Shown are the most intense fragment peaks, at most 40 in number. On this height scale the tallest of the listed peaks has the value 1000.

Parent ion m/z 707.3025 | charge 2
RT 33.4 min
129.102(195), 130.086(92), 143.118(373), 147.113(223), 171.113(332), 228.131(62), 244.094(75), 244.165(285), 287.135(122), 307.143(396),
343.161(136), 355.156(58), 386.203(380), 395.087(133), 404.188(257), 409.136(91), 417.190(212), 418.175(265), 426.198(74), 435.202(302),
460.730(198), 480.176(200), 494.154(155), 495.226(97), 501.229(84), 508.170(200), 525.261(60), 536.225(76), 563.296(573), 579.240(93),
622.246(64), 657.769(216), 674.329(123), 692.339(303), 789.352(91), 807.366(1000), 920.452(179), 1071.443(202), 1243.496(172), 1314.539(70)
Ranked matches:
* VAGDC(+47.98)LDEKQC(+57.02)K (strong, 90%)
Elemental formula: C54H92N16O24S2
Calculated mass: 1412.5912 Da
Protein match: Leucine-rich repeat-containing protein 59 (Lrrc59, Q922Q8)
Species: Mus musculus
Neutral mass: 1412.590 Da
Fragment matches: y6 (807.37), y4 (563.30), y2 (307.14), int(EKQ) (386.20), a2 (143.12), b2 (171.11), y5 (692.34), y3 (435.20), y3-NH3 (418.18), y6(2+) (404.19), y1 (147.11), y11(2+) (657.77), y3-H2O (417.19), y8 (1071.44), y7(2+) (460.73), y1-H2O (129.10), y7 (920.45), y10 (1243.50), b5 (494.15), b4 (343.16), int(AGDC(+47.98)) (395.09), y5-H2O (674.33), y1-NH3 (130.09), y6-H2O (789.35), int(DEKQ) (501.23), y8(2+) (536.23), int(AGD) (244.09), y11 (1314.54), y10(2+) (622.25), b3 (228.13)

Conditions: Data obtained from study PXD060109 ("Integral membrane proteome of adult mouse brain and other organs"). The sample comes from Mus musculus. Sample details: genotype: wild type; material: intestine; extract: integral membrane fraction (carbonate-extracted); time: adult. Cleavage enzyme: trypsin.